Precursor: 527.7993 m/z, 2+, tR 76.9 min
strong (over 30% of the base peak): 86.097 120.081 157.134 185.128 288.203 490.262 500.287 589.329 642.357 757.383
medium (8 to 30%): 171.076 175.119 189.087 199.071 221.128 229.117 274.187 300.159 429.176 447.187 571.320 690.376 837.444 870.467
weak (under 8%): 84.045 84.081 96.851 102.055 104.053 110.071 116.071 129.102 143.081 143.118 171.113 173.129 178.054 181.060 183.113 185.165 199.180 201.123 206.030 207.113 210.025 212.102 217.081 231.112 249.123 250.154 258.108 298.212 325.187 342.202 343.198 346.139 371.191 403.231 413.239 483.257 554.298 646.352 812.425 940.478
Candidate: ALLDAAPEVR
Assignment confidence: 99%
Monoisotopic mass: 1053.5819 Da; Error: +2.1 ppm; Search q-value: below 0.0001; Protein: Guanylate kinase (gmk, Q9HTM2); Residues: 22-31; Measured neutral mass: 1053.584 Da; Residues the ladder does not order: A1-L2
Peak labels:
- 84.05: E-H2O immonium
- 86.10: L/I immonium
- 102.06: E immonium
- 143.08: internal-AA
- 157.13: a2
- 175.12: y1
- 185.13: b2
- 201.12: internal-LD-CO
- 229.12: internal-LD
- 258.11: internal-DAA
- 274.19: y2
- 298.21: b3
- 342.20: internal-LLD
- 371.19: internal-LDAA
- 403.23: y3
- 413.24: b4
- 483.26: y4-NH3
- 500.29: y4
- 554.30: y5-NH3
- 571.32: y5
- 642.36: y6
- 757.38: y7
- 870.47: y8

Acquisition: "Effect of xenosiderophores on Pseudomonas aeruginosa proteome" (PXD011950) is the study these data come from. Taxon: Pseudomonas aeruginosa PAO1. Experimental condition: strain: PAO1; material: cell lysate; medium: iron-starvation medium. Protein cleavage by trypsin. Acquired on Q Exactive.